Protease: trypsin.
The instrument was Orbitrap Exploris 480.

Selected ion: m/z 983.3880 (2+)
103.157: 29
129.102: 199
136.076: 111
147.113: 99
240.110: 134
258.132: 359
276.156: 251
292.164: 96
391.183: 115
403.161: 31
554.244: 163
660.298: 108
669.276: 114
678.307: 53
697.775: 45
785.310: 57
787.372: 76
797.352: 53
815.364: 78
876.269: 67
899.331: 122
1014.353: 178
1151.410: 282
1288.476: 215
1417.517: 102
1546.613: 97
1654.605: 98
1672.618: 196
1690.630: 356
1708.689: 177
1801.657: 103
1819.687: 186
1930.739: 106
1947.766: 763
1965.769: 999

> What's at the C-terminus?
K = lysine.

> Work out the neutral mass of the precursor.
1964.761 Da, from (m/z − 1.00728) × 2.

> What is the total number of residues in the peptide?
Residue count: 15.

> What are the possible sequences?
EQYKEHHDDDDYDEK - 99%

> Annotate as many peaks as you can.
y_1-H2O	129.10
immonium Y	136.08
y_1	147.11
y_2	276.16
int. YK	292.16
y_3	391.18
b_3-H2O	403.16
y_4	554.24
b_5-H2O	660.30
y_5	669.28
b_5	678.31
b_11-H2O(2+)	697.78
a_6	787.37
b_6-H2O	797.35
b_6	815.36
y_7	899.33
y_8	1014.35
y_9	1151.41
y_10	1288.48
y_11	1417.52
b_13-H2O	1672.62
b_13	1690.63
y_13	1708.69
b_14-H2O	1801.66
b_14	1819.69
precursor	1965.77

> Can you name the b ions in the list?
b5, b6, b13 and b14.

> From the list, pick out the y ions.
y1, y2, y3, y4, y5, y7, y8, y9, y10, y11 and y13.

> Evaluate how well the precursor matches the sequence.
Calc. m/z 983.3903, error -2.3 ppm.